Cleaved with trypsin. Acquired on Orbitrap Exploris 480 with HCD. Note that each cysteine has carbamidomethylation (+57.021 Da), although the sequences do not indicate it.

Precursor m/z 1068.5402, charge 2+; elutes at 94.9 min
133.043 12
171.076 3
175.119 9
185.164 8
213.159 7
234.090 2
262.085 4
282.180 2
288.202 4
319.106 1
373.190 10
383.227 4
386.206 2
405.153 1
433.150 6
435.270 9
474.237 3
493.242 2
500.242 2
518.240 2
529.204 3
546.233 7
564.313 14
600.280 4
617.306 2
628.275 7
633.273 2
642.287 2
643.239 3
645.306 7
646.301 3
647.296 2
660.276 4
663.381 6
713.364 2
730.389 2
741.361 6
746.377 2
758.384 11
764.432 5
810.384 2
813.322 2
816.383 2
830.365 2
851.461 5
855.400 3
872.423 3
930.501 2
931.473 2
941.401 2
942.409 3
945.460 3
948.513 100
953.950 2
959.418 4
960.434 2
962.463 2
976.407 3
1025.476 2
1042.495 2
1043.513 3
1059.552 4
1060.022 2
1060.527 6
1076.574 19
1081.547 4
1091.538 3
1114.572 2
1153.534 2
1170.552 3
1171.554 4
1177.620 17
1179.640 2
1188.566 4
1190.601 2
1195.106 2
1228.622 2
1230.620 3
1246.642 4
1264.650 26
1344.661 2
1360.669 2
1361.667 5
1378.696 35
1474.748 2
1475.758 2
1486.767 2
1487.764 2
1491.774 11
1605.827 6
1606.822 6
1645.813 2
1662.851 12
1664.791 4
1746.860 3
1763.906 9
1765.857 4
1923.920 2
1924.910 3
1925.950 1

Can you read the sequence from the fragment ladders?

The neutral mass is 2135.066 Da for the 2+ precursor at m/z 1068.5402.

y ions in order from the C-terminus, measured from water plus a proton (19.018):
y1 175.119: +156.101 = R
y2 288.202: +113.083 = L/I
y3 435.270: +147.068 = F
y4 564.313: +129.043 = E
y5 663.381: +99.068 = V
y6 764.432: +101.051 = T
y7 851.461: +87.029 = S
y8 948.513: +97.052 = P
y9 1076.574: +128.061 = Q
y10 1177.620: +101.046 = T
y11 1264.650: +87.030 = S
y12 1378.696: +114.046 = N
y13 1491.774: +113.078 = L/I
y14 1605.827: +114.053 = N
y15 1662.851: +57.024 = G
y17 1923.920: +261.069 = possibly C(+57.02) + T, or M(+15.99) + N
Step from the final y ion to the whole peptide (MH+): 212.15 = possibly L/I + V

b series, N-terminal residue first, counted from a proton (1.007):
b2 213.159: +212.152 = possibly L/I + V
b3 373.190: +160.031 = C(+57.02)
b4 474.237: +101.047 = T
b6 645.306: +171.069 = possibly G + N
b7 758.384: +113.078 = L/I
b8 872.423: +114.039 = N
b? 1188.566: +316.143 = possibly C(+57.02) + R

That gives [gap 212.152]CTGNLNSTQPSTVEFLR; these steps do not settle the rest. Each L may be isoleucine.

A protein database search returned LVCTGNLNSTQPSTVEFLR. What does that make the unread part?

LV weighs 212.152, for the gap of 212.152.
Calculated mass 2135.068 Da; observed 2135.066 Da.

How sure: firm
Peaks accounted for: y8 948.513 | y12 1378.696 | y11 1264.650 | y9 1076.574 | y10 1177.620 | y4 564.313 | immonium C(cam) 133.043 | y15 1662.851 | b7 758.384 | y13 1491.774 | b3 373.190 | y3 435.270 | y1 175.119 | a2 185.164 | b6 645.306 | b2 213.159 | b6-17 628.275 | y14 13C 1606.822 | y5 663.381 | b7-17 741.361 | internal CTGN 433.150 | y14 1605.827 | p-17^2+ 13C 1060.527 | y12-17 1361.667 | y6 764.432 | y7 851.461 | internal CT 262.085 | b11 1188.566 | y2 288.202 | y11-18 1246.642 | b8 872.423 | b8-17 855.400 | y17 13C 1924.910 | b11-18 1170.552 | b4 474.237 | y16-17 1746.860 | b10-18 1042.495 | p-17^2+ 1060.022 | y17-17^2+ 953.950 | a7 730.389 | y15-17 1645.813 | y8-18 930.501 | internal CT-28 234.090 | y17 1923.920 | y13-17 13C 1475.758 | y13-17 1474.748 | y17^2+ 962.463 | a6 617.306 | internal TGNL 386.206 | internal CTG 319.106